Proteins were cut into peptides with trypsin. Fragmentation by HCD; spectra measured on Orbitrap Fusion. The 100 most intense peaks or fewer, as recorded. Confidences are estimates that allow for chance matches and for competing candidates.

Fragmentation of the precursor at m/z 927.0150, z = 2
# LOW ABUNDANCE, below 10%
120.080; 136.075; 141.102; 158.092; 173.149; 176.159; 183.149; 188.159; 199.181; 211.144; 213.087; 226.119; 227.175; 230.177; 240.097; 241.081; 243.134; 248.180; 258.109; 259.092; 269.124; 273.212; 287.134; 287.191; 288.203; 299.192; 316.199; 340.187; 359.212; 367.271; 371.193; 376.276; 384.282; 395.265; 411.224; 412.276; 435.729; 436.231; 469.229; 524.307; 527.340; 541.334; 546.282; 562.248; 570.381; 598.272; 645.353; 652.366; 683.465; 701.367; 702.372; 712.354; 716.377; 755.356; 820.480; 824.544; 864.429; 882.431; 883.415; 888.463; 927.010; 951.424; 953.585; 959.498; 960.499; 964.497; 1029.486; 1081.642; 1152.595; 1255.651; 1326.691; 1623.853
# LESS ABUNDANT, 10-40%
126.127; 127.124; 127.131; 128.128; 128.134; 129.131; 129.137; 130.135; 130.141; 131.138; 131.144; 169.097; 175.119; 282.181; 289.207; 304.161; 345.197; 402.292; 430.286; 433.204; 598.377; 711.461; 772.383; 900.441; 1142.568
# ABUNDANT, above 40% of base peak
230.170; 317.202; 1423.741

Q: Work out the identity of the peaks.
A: 126.127 -> reporter ion, 127.124 -> reporter ion, 127.131 -> reporter ion, 128.128 -> reporter ion, 128.134 -> reporter ion, 129.131 -> reporter ion, 129.137 -> reporter ion, 130.135 -> reporter ion, 130.141 -> reporter ion, 131.138 -> reporter ion, 131.144 -> reporter ion, 141.102 -> int PA-CO, 158.092 -> y1-NH3+, 169.097 -> int PA, 175.119 -> y1+, 183.149 -> int IP-CO, 199.181 -> int II-CO, 211.144 -> int IP, 226.119 -> int QP, 227.175 -> int II, 230.170 -> whole tag, 240.097 -> int EQ-H2O, 241.081 -> int EE-H2O, 243.134 -> int IE, 258.109 -> int EQ, 259.092 -> int EE, 282.181 -> int IPA, 287.134 -> y2-NH3+, 289.207 -> a1+, 304.161 -> y2+, 317.202 -> b1+, 340.187 -> int PLE, 371.193 -> int IEQ, 395.265 -> int IPAI, 402.292 -> a2+, 412.276 -> b2-H2O+, 430.286 -> b2+, 433.204 -> y3+, 469.229 -> int PLEE, 524.307 -> int PAIIE, 527.340 -> b3+, 562.248 -> y4+, 570.381 -> a4+, 598.272 -> int PLEEE, 598.377 -> b4+, 652.366 -> int PAIIEQ, 683.465 -> a5+, 711.461 -> b5+, 755.356 -> y6-NH3+, 772.383 -> y6+, 824.544 -> b6+, 882.431 -> y7-H2O+, 883.415 -> y7-NH3+, 900.441 -> y7+, 927.010 -> prec++, 953.585 -> b7+, 1029.486 -> y8+, 1081.642 -> b8+, 1142.568 -> y9+, 1255.651 -> y10+, 1326.691 -> y11+, 1423.741 -> y12+

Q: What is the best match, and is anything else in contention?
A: [TMT6plex]-SIPAIIEQPLEEER
Probability correct: 99%

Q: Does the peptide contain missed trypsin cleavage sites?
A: Count: 0.

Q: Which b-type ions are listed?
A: b1, b2, b3, b4, b5, b6, b7 and b8.